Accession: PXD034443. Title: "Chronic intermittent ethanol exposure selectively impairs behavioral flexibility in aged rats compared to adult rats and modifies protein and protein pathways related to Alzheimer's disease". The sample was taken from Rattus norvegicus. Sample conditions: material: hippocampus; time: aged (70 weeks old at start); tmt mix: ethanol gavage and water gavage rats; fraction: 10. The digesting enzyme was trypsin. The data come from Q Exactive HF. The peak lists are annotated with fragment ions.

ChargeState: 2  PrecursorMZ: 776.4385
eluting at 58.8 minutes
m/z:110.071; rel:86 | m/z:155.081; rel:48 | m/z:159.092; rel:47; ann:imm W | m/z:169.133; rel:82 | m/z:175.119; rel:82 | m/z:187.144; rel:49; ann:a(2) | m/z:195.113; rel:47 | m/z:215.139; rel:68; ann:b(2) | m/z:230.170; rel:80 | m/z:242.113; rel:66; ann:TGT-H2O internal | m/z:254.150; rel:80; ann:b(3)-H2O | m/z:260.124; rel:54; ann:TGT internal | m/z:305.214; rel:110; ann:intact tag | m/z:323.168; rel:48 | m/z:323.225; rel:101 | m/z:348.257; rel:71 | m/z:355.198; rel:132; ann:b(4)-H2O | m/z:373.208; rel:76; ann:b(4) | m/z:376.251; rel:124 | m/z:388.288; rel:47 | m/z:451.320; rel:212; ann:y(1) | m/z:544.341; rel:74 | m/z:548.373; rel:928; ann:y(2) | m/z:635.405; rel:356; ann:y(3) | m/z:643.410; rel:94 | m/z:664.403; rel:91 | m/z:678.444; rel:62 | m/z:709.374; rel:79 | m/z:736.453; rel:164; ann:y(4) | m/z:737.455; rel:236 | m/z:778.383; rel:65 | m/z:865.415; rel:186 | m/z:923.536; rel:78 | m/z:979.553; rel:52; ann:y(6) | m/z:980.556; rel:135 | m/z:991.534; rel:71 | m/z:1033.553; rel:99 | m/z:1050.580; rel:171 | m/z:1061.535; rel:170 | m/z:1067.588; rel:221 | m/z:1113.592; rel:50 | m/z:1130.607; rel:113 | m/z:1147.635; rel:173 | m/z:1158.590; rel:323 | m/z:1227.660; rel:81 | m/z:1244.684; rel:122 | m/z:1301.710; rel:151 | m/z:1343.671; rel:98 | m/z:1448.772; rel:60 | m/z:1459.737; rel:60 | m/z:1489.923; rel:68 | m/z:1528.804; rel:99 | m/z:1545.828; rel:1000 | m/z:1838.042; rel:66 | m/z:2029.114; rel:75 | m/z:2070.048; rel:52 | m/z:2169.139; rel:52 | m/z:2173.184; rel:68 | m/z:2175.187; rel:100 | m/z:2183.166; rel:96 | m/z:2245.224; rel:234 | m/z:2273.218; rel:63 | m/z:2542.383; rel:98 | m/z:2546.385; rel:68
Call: LTGTLSGWTSPK(+304.21)
Probability: 99%
Also possible: -
Theoretical neutral mass: 1550.8629 Da; Matched intensity: 28%; Backbone bonds with an ion: 7 of 11; Protein: Aconitate hydratase, mitochondrial (Aco2, Q9ER34); Residues: 234-245; Species: Rattus norvegicus; Measured neutral mass: 1550.862 Da